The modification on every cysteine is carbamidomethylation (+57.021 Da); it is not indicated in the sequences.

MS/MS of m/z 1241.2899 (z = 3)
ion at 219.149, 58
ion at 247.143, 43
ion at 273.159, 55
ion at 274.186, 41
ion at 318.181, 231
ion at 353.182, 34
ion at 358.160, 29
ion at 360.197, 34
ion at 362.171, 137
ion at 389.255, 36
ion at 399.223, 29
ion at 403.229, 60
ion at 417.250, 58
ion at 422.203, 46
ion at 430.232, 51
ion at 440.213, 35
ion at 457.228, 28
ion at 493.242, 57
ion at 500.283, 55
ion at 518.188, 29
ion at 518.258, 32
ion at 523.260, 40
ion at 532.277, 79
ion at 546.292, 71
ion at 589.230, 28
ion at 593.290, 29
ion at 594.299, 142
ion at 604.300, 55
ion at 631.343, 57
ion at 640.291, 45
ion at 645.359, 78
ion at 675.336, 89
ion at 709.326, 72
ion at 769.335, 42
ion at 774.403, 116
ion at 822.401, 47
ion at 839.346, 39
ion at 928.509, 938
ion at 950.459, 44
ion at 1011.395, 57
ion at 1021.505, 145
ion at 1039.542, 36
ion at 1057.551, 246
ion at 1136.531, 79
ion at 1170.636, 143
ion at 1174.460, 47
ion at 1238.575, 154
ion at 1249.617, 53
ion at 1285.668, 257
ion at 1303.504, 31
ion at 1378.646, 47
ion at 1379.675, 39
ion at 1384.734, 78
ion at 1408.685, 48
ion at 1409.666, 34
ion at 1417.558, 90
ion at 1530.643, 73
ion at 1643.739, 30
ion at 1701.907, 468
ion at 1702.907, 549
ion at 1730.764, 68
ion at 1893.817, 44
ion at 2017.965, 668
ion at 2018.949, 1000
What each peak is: 274.186 [y2 +VR] | 403.229 [y3 +E] | 518.258 [y4 +D] | 631.343 [y5 +I] | 928.509 [y8 +PTV] | 1057.551 [y9 +E] | 1170.636 [y10 +L] | 1285.668 [y11 +D] | 1384.734 [y12 +V] | 1701.907 [y15 +AVF] | 1039.542 [y9-H2O] | 589.230 [b5-H2O] | 318.181 [int AVF] | 358.160 [int DLE] | 362.171 [int FVD] | 417.250 [int AVFV] | 457.228 [int VDLE] | 1702.907 [y15 iso1]
Candidates, best first:
1) [Acetyl]-DSFNTFFSETGAGKHVPRAVFVDLEPTVIDEVR, probability 90%
Calculated mass: 3720.8424 Da
Precursor mass error: +1.5 ppm
Explained intensity: 45%

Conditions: Sample source (organism): Homo sapiens. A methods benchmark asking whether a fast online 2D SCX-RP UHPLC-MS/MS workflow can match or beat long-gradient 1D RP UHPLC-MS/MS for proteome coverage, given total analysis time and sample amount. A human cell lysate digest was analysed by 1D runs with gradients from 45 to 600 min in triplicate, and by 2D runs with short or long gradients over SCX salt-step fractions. Fragmented using HCD.